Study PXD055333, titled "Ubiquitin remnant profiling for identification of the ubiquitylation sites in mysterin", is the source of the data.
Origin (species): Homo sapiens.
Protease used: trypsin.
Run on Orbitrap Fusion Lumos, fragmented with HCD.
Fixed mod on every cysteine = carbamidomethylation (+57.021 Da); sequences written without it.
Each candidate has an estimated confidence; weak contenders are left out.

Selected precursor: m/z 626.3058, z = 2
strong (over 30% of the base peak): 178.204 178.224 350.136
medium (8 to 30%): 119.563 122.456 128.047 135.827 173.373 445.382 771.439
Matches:
#1 YGEMPVDK(+114.04)AK	low, 55%
#2 YGEMPVDKAK(+114.04)	very low, 5%
Observed mass: 1250.597 Da
Assigned peaks, taking the likeliest candidate: b3 (350.14); y6 (771.44)